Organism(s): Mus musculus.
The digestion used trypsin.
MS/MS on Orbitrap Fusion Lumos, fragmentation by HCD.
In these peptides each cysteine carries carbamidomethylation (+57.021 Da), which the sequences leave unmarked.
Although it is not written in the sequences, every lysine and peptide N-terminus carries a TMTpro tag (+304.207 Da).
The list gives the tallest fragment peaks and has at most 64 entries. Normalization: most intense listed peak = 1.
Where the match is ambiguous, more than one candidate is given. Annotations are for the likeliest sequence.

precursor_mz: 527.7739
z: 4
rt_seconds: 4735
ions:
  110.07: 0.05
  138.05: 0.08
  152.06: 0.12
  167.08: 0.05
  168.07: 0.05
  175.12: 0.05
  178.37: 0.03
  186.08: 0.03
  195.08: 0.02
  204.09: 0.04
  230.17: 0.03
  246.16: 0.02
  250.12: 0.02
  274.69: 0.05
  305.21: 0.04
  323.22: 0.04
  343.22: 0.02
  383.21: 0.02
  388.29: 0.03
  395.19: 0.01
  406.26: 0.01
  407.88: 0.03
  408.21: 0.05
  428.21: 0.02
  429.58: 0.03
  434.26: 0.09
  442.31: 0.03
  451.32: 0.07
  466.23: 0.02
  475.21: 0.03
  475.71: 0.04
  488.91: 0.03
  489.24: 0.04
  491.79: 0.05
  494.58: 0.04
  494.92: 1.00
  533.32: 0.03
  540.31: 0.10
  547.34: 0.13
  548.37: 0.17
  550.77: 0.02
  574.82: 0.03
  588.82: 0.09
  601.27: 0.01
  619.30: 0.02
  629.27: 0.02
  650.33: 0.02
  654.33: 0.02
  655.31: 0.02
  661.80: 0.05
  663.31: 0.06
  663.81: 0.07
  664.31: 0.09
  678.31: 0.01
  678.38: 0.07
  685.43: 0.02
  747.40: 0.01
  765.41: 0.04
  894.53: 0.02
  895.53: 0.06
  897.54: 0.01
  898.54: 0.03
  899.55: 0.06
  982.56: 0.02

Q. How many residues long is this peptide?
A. The peptide has 13 residues.

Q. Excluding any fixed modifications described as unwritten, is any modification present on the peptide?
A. Yes. Modification entry: phosphorylation on S6.

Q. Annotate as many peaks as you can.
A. 451.32 is y1, 548.37 is y2, 274.69 is y2++, 685.43 is y3, 343.22 is y3++, 982.56 is y6, 491.79 is y6++, 540.31 is y7++, 434.26 is b1, 547.34 is b2, 678.38 is b3, 765.41 is b4, 574.82 is y8-H3PO4++, 747.40 is b4-H2O, 406.26 is a1, 395.19 is internal PPAE, 110.07 is imm(H), 305.21 is intact tag

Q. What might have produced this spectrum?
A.
* ELMSPS(ph)PPAEHPK, confident